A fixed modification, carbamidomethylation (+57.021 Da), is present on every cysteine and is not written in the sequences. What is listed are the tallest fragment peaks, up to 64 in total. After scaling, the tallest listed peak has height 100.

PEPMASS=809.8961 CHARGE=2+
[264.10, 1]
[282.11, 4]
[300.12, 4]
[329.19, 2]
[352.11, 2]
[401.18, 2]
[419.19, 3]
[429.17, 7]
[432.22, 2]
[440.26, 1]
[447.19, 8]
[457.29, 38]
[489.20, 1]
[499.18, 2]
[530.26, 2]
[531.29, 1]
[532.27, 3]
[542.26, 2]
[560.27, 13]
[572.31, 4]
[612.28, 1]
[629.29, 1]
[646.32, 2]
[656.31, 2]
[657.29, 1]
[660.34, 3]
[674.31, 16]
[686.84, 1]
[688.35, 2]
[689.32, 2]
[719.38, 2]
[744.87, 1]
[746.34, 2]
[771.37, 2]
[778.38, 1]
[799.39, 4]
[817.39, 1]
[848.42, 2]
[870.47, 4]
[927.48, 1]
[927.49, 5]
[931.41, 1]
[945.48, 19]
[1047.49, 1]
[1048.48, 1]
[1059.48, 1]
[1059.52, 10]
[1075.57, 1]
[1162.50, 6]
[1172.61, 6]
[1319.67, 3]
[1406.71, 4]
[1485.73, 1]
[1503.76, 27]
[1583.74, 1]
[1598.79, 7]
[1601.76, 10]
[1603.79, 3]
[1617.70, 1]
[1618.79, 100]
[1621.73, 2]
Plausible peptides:
1. DPSFLNPEFDPGRK (confidence 99%)
Modifications: none
Monoisotopic mass: 1617.7787 Da
Precursor mass error: -0.7 ppm
Protein match: Putrescine-binding periplasmic protein (CCNA_03239, A0A0H3CBV6)
Position in protein: 131-144
Taxon: Caulobacter vibrioides
Cleavage: one end was not made by the enzyme
What each peak is:
- precursor, 1618.79
- y4, 457.29
- y13, 1503.76
- y8, 945.48
- b6, 674.31
- b5, 560.27
- y9, 1059.52
- b4, 447.19
- b4-H2O, 429.17
- y10, 1172.61
- b10, 1162.50
- y12, 1406.71
- y5, 572.31
- b3-H2O, 282.11
- b3, 300.12
- a4, 419.19
- y11, 1319.67
- y11++, 660.34
- a5, 532.27
- y6, 719.38
- b5-H2O, 542.26
- y7, 848.42
- b7, 771.37
- y9++, 530.26
- a6, 646.32
- b6-H2O, 656.31
- y13-H2O, 1485.73
- b9 13C, 1048.48
- b6-NH3, 657.29
- y8-H2O, 927.48
- b9, 1047.49
- y4-NH3, 440.26

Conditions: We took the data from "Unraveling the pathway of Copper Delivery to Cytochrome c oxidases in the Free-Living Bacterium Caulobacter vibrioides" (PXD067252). In terms of species, the sample is from Caulobacter vibrioides NA1000. Proteins were digested with trypsin. Tandem mass spectra were obtained on timsTOF Pro.